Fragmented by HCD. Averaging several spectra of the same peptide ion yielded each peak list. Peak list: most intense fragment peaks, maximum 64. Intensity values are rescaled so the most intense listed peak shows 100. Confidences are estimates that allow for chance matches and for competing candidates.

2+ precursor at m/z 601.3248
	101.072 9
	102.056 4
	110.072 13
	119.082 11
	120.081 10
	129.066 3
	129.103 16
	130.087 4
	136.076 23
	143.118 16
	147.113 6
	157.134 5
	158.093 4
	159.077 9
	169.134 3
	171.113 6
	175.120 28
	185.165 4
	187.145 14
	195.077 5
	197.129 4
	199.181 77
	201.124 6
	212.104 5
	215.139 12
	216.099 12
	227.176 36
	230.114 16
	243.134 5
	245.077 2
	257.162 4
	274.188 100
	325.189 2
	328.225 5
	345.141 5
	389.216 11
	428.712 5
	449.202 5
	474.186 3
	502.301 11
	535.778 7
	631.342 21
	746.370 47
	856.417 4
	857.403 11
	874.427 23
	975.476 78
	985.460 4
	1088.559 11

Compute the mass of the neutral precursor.
Take the m/z, subtract 1.00728, multiply what remains by 2, and you get 1200.635 Da.

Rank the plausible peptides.
- ILTQDEIDVR | 0.99

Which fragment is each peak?
101.072 is immonium Q | 102.056 is immonium E | 158.093 is y1-NH3 | 175.120 is y1 | 187.145 is internal-LT-CO | 197.129 is internal-LT-H2O | 199.181 is a2 | 212.104 is internal-TQ-H2O | 215.139 is internal-LT | 227.176 is b2 | 230.114 is internal-TQ | 243.134 is internal-EI | 245.077 is internal-DE | 257.162 is y2-NH3 | 274.188 is y2 | 328.225 is b3 | 345.141 is internal-TQD | 389.216 is y3 | 428.712 is y7-H2O++ | 474.186 is internal-TQDE | 502.301 is y4 | 535.778 is y9-H2O++ | 631.342 is y5 | 746.370 is y6 | 856.417 is y7-H2O | 857.403 is y7-NH3 | 874.427 is y7 | 975.476 is y8 | 1088.559 is y9

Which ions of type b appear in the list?
b2 and b3.

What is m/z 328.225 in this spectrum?
The peak at m/z 328.225 belongs to b3, i.e. the first 3 residues (ILT), charge 1+.

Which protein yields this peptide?
Uncharacterized protein YjjI (yjjI, P37342), residues 132 to 141.

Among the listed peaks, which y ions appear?
y1, y2, y3, y4, y5, y6, y7, y8 and y9.